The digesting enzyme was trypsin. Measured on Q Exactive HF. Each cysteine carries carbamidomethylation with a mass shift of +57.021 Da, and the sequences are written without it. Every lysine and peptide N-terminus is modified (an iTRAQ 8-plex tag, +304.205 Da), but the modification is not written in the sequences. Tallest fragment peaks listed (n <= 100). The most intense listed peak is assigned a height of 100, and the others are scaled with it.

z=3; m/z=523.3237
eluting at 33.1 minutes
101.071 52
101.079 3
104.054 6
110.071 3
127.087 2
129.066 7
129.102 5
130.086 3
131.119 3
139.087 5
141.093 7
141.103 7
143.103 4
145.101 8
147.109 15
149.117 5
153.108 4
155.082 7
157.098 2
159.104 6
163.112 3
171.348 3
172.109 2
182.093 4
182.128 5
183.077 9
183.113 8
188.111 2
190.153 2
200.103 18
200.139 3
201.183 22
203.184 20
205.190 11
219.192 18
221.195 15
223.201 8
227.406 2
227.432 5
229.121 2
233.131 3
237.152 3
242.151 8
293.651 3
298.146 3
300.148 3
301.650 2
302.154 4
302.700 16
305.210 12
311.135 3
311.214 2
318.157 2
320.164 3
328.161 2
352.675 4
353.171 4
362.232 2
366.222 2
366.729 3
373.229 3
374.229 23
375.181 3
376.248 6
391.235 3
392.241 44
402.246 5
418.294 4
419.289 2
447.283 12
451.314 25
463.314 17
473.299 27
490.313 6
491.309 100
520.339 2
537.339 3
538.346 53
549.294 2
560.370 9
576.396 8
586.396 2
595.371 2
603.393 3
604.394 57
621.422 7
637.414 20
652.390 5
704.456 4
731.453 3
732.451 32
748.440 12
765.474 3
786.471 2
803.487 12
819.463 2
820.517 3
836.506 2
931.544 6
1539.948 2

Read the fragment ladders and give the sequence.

The neutral mass is 1566.949 Da for the 3+ precursor at m/z 523.3237.

y ladder (C-terminus first), start = water + proton (19.018):
y1 451.314: +432.296 = K(+304.21)
y2 538.346: +87.032 = S
y3 637.414: +99.068 = V
y4 765.474: +128.060 = Q
y5 836.506: +71.032 = A
From the final y ion to the whole peptide (MH+): 731.45 = an unresolved gap

The b series goes from the N-terminus, and its starting value is a proton (1.007):
b1 392.241: +391.234 = S with the terminal +304.21
b2 491.309: +99.068 = V
b3 604.394: +113.085 = L/I
b4 732.451: +128.057 = Q
b5 803.487: +71.036 = A
b6 931.544: +128.057 = Q
From the last b ion to the whole peptide (MH+, less water): 618.40 = an unresolved gap

Result: SVLQAQVSK, 1566.955 Da (calculated). The steps do not tell L from I, so the letters chosen there are not shown by the ladders.

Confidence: confident
Annotation:
mz,ion
101.071,immonium Q
200.103,int QA
305.210,whole tag
328.161,int QAQ
392.241,b1
451.314,y1
463.314,a2
473.299,b2-H2O
491.309,b2
520.339,y2-H2O
538.346,y2
576.396,a3
604.394,b3
637.414,y3
704.456,a4
732.451,b4
748.440,y4-NH3
765.474,y4
803.487,b5
836.506,y5
931.544,b6
Probable co-eluting peptide: AAIMGAPGSGK, charge 3, m/z 523.31; its peaks: b2 447.283, b3 560.370, y3 595.371, y4 652.390, b6 819.463